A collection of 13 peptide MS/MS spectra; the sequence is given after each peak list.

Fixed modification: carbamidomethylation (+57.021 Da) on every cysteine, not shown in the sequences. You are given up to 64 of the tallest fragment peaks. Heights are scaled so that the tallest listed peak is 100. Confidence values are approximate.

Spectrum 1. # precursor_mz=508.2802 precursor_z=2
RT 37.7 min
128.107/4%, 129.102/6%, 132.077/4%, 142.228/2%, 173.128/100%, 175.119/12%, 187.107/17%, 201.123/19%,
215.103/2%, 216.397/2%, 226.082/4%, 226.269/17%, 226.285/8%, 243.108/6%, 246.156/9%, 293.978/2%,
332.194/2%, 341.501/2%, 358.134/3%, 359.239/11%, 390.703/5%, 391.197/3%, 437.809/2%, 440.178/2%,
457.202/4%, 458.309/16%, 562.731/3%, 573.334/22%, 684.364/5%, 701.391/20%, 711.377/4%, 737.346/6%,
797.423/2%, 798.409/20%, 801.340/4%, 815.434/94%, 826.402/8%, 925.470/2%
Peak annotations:
  175.12 y1 +R
  246.16 y2 +A
  359.24 y3 +L
  458.31 y4 +V
  573.33 y5 +D
  701.39 y6 +Q
  815.43 y7 +N
  201.12 b2 +TV
  684.36 y6-NH3
  797.42 y7-H2O
  798.41 y7-NH3
  173.13 a2
  187.11 internal DV-CO
  215.10 internal DV
  243.11 internal NQ
  358.13 internal NQD
  457.20 internal VNQD
Sequences that fit:
1. TVNQDVLAR - 0.99
PTMs: none; Formula: C42H74N14O15; Error: +0.0 ppm; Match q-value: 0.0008; Protein: RRM domain-containing protein (CHLRE_12g544050v5, A0A2K3D6P2); Species: Chlamydomonas reinhardtii

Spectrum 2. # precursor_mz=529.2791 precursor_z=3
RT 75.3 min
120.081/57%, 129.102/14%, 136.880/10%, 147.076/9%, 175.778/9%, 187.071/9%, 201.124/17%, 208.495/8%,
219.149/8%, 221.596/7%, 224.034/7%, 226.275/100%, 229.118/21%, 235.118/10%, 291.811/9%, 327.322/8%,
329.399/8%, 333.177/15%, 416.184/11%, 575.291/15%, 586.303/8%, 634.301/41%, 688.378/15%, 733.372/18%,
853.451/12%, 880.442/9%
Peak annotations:
  333.18 y3 +GEK
  634.30 y6 +SVD
  733.37 y7 +V
  880.44 y8 +F
  235.12 b2 +HP
  853.45 b8
  129.10 y1-H2O
  575.29 b6-H2O
  688.38 b7-H2O
  187.07 internal GE
  201.12 internal LS
  120.08 immonium F
Sequences that fit:
1. HPALSSLFVSVDGEK - 0.90
PTMs: none; Formula: C71H112N18O23; Error: +0.4 ppm; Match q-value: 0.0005; Protein: Alanine--tRNA ligase (CHLRE_02g143200v5, A0A2K3E3Y9); Species: Chlamydomonas reinhardtii

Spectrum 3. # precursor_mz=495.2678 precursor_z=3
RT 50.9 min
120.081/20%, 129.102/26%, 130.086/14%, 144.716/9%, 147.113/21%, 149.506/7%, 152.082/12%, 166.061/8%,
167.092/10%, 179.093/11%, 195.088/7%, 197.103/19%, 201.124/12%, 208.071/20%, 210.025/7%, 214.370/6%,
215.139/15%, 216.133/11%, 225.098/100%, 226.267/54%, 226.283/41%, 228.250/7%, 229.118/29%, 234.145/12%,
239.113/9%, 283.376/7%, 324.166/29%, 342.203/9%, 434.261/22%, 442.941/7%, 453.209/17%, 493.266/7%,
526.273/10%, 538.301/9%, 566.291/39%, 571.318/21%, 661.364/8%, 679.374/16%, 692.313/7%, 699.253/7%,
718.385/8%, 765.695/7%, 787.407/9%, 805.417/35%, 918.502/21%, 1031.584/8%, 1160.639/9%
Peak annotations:
  147.11 y1 +K
  234.15 y2 +S
  434.26 y4 +TV
  571.32 y5 +H
  718.39 y6 +F
  805.42 y7 +S
  918.50 y8 +L
  1031.58 y9 +L
  1160.64 y10 +E
  225.10 b2 +SH
  324.17 b3 +V
  453.21 b4 +E
  566.29 b5 +L
  679.37 b6 +L
  129.10 y1-H2O
  130.09 y1-NH3
  216.13 y2-H2O
  787.41 y7-H2O
  661.36 b6-H2O
  197.10 a2
  538.30 a5
  201.12 internal LS
  229.12 internal VE
  239.11 internal HT
  342.20 internal VEL
  120.08 immonium F
Sequences that fit:
1. SHVELLSFHTVSK - 0.99
PTMs: none; Formula: C67H106N18O20; Error: -1.0 ppm; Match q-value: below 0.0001

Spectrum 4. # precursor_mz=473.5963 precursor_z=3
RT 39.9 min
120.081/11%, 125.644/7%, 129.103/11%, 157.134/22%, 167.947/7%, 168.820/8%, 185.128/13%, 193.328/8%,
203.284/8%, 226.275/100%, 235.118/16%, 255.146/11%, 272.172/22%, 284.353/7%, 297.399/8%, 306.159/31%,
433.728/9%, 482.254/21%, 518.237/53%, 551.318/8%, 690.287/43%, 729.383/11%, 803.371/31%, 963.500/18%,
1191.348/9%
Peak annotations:
  272.17 y2 +PR
  729.38 y7
  433.73 y8(2+) +H
  963.50 y9 +P
  482.25 y9(2+)
  185.13 b2 +LA
  255.15 y2-NH3
  306.16 y6-NH3(2+)
  157.13 a2
Sequences that fit:
1. LASLAPHTGAVEPR - 0.90
PTMs: none; Formula: C62H103N19O19; Error: -0.5 ppm; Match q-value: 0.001; Protein: TRAM domain-containing protein (CHLRE_12g501100v5, A0A2K3D379); Species: Chlamydomonas reinhardtii

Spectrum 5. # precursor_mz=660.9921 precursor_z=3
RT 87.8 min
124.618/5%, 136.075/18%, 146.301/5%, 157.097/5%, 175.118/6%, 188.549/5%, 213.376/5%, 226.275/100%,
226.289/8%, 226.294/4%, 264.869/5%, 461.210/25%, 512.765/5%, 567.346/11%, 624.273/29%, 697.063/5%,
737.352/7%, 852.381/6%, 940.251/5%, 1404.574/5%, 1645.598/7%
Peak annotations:
  175.12 y1 +R
  461.21 y5
  624.27 y6 +Y
  737.35 y7 +L
  852.38 y8 +D
  157.10 b2 +GV
  567.35 internal PLTGVV
  136.08 immonium Y
Sequences that fit:
1. GVPLTGVVYDQDLYGGGDR - 0.90
PTMs: none; Formula: C87H133N23O30; Error: -2.2 ppm; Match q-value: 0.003; Protein: Uncharacterized protein (CHLRE_12g494100v5, A0A2K3D1T9); Species: Chlamydomonas reinhardtii

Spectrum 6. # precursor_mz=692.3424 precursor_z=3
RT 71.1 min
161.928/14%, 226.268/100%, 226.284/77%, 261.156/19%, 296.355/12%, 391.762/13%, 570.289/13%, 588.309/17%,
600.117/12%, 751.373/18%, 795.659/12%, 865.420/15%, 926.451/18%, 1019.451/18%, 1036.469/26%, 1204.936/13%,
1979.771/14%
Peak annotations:
  261.16 y2 +NK
  588.31 y5 +NNV
  751.37 y6 +Y
  865.42 y7 +N
  1036.47 y9 +GN
  570.29 b6
  926.45 b10
  1019.45 y9-NH3
Sequences that fit:
1. LGPNSTGIADLGNNYNNVNK - 0.90
PTMs: none; Formula: C87H139N27O32; Error: -1.2 ppm; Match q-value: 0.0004

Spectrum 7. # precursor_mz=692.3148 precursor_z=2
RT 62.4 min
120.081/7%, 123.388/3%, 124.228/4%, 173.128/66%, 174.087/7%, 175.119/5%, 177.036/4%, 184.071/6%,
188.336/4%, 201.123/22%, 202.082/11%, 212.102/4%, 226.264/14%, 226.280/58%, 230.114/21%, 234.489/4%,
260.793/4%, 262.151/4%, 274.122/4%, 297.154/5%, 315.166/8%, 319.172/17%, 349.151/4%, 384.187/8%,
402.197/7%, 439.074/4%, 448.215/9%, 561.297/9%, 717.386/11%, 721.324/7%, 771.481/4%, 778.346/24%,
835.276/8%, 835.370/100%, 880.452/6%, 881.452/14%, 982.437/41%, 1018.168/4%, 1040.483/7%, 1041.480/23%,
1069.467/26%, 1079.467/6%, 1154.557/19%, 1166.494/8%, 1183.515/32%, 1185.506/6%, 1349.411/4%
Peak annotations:
  175.12 y1 +R
  262.15 y2 +S
  319.17 y3 +G
  448.22 y4 +E
  561.30 y5 +L
  721.32 y6 +C
  778.35 y7 +G
  835.37 y8 +G
  982.44 y9 +F
  1069.47 y10 +S
  1183.52 y11 +N
  201.12 b2 +SL
  315.17 b3 +N
  402.20 b4 +S
  1166.49 y11-NH3
  297.15 b3-H2O
  384.19 b4-H2O
  173.13 a2
  174.09 internal NS-CO
  184.07 internal NS-H2O
  202.08 internal NS
  274.12 internal CL
  349.15 internal NSF
  120.08 immonium F
Sequences that fit:
1. SLNSFGGCLEGSR - 0.90
PTMs: only the fixed ones; Formula: C56H90N18O21S; Error: -7.1 ppm; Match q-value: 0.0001

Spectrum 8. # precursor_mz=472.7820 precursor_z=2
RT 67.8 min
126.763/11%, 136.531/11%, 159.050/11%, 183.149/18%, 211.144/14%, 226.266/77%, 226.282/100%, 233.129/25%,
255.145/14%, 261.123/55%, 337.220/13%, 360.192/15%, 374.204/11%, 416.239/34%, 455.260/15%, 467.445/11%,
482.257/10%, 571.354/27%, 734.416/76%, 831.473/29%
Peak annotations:
  571.35 y5
  734.42 y6 +Y
  831.47 y7 +P
  416.24 y7(2+)
  211.14 b2 +LP
  374.20 b3 +Y
  455.26 b4-H2O
  183.15 a2
  360.19 internal PYV
Sequences that fit:
1. LPYVPLSR - 0.90
PTMs: none; Formula: C45H73N11O11; Error: +0.4 ppm; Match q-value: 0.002

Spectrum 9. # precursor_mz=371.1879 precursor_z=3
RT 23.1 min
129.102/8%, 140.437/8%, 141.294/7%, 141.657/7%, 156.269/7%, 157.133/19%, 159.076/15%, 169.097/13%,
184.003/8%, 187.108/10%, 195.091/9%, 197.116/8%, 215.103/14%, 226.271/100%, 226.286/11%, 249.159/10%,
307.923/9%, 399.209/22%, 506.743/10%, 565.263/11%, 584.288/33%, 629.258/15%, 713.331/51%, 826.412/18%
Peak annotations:
  399.21 y3 +HSR
  584.29 y5 +GQ
  713.33 y6 +E
  826.41 y7 +L
  506.74 y9(2+) +DA
  215.10 b2 +VD
  187.11 a2
Sequences that fit:
1. VDALEGQHSR - 0.99
PTMs: none; Formula: C45H74N16O17; Error: +0.1 ppm; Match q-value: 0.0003; Protein: Uncharacterized protein (CHLRE_18g749797v5, A0A2K3CNK3); Species: Chlamydomonas reinhardtii

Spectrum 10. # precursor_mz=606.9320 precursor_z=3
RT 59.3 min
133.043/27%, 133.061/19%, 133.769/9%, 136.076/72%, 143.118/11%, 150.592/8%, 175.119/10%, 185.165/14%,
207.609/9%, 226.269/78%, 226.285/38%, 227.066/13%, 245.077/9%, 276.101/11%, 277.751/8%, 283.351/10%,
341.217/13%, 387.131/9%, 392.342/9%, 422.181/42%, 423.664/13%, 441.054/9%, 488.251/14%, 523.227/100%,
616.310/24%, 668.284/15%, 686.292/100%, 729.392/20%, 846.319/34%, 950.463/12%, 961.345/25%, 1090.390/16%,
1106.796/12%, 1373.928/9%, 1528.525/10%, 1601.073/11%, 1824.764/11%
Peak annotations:
  175.12 y1 +R
  422.18 y3 +CS
  523.23 y4 +T
  686.29 y5 +Y
  846.32 y6 +C
  423.66 y6(2+)
  961.35 y7 +D
  1090.39 y8 +E
  341.22 b3 +VLQ
  488.25 b4 +M[Oxidation]
  616.31 b6 +AG
  729.39 b7 +I
  668.28 y5-H2O
  185.17 a2
  227.07 internal ED-H2O
  245.08 internal ED
  276.10 internal QM[Oxidation]
  133.04 immonium C(cam)
  136.08 immonium Y
Sequences that fit:
1. VLQM[Oxidation]AGIEDCYTCSR - 0.99
PTMs: oxidation on M4; Formula: C73H119N21O27S3; Error: -0.3 ppm; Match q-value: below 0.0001; Protein: Small ribosomal subunit protein uS5 (CHLRE_01g039250v5, A0A2K3E794); Species: Chlamydomonas reinhardtii

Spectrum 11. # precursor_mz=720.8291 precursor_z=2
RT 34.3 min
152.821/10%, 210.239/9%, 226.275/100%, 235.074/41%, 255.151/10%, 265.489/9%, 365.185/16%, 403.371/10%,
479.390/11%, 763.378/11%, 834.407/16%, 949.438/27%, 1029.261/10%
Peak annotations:
  365.19 y3 +AM[Oxidation]K
  763.38 y7
  834.41 y8 +A
  949.44 y9 +D
  235.07 b2 +M[Oxidation]S
Sequences that fit:
1. M[Oxidation]SSGIDAANNVAM[Oxidation]K - 0.90
PTMs: oxidation on M1 and oxidation on M13; Formula: C56H97N17O23S2; Error: +3.6 ppm; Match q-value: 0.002; Protein: Coatomer subunit gamma (CHLRE_06g310750v5, A0A2K3DRN1); Species: Chlamydomonas reinhardtii

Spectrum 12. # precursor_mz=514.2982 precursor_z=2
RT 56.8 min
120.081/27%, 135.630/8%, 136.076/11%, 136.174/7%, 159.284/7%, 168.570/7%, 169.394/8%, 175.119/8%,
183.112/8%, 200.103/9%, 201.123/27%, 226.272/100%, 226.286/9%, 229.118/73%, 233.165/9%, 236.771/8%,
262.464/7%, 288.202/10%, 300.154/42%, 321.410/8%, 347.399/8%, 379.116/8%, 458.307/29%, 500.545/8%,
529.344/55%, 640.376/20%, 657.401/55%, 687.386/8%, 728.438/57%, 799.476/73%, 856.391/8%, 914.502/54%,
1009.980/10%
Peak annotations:
  175.12 y1 +R
  288.20 y2 +L
  458.31 y4 +GI
  529.34 y5 +A
  657.40 y6 +Q
  728.44 y7 +A
  799.48 y8 +A
  914.50 y9 +D
  229.12 b2 +LD
  300.15 b3 +A
  640.38 y6-NH3
  201.12 a2
  200.10 internal AQ
Sequences that fit:
1. LDAAQAGILR - 0.99
PTMs: none; Formula: C44H78N14O14; Error: -0.3 ppm; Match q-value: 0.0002; Protein: Ribosome assembly factor mrt4 (CHLRE_06g261700v5, A0A2K3DMS1); Species: Chlamydomonas reinhardtii

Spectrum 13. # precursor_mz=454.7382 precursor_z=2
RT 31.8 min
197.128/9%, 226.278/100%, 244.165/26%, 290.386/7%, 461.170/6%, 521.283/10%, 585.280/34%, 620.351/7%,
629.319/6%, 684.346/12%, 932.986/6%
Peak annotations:
  244.17 y2 +PK
  585.28 y5 +GM[Oxidation]H
  684.35 y6 +V
  521.28 y5-CH4SO
  620.35 y6-CH4SO
  197.13 a2
Sequences that fit:
1. [Gln->pyro-Glu]-QLVGM[Oxidation]HPK - 0.90
PTMs: cyclisation to pyroglutamate on the N-terminus and oxidation on M5; Formula: C40H65N11O11S; Error: +3.6 ppm; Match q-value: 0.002; Protein: Elongation factor 3 (CHLRE_04g222700v5, A8ISZ1); Species: Chlamydomonas reinhardtii

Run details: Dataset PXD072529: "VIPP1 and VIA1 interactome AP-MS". The study covers Synechocystis sp. PCC 6803 and Chlamydomonas reinhardtii. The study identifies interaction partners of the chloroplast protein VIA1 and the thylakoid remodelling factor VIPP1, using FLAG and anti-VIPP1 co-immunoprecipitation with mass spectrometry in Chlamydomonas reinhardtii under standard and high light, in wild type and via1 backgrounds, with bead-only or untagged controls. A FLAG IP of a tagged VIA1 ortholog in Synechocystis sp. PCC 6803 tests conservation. Experimental condition: extract: co-immunoprecipitation eluate, in-gel trypsin digest. The peptides result from digestion with trypsin. Acquired with HCD fragmentation.